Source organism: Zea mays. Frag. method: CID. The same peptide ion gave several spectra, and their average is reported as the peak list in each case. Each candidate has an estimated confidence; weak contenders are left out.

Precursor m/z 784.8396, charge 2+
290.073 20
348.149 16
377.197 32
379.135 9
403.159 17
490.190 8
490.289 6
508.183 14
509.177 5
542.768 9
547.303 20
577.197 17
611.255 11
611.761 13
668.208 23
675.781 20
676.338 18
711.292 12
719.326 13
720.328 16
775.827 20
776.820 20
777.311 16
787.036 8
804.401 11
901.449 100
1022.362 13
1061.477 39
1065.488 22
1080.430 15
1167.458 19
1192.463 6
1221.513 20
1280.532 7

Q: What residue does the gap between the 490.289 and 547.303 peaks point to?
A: The gap amounts to 57.014; the matching residue is glycine (G) at residue mass 57.021.

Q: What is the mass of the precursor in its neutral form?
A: 1567.665 Da = 2 × (m/z − 1.00728).

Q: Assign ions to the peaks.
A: 377.20 (y3 +TEK), 490.29 (y4 +I), 547.30 (y5 +G), 676.34 (y6 +E), 804.40 (y7 +Q), 901.45 (y8 +P), 1061.48 (y9 +C(+57.02)), 1221.51 (y10 +C(+57.02)), 611.26 (y10^2+), 675.78 (y11^2+ +E), 711.29 (y12^2+ +A), 348.15 (b3 +FAE), 508.18 (b4 +C(+57.02)), 668.21 (b5 +C(+57.02)), 1022.36 (b8 +PQE), 1192.46 (b10 +GI), 775.83 (precursor-H2O^2+), 290.07 (internal EC(+57.02)), 509.18 (b4 iso1), 611.76 (y10^2+ iso1)

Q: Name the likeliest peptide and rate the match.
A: FAEC(+57.02)C(+57.02)PQEGITEK (99%)

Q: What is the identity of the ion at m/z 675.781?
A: m/z 675.781: y11^2+, the last 11 residues (ECCPQEGITEK), charge 2+.

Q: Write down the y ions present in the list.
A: y3, y4, y5, y6, y7, y8, y9, y10, y11 and y12.

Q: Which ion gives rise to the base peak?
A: The signal at m/z 901.449 is annotated y8: the last 8 residues (PQEGITEK), charge 1+.

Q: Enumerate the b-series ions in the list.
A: b3, b4, b5, b8 and b10.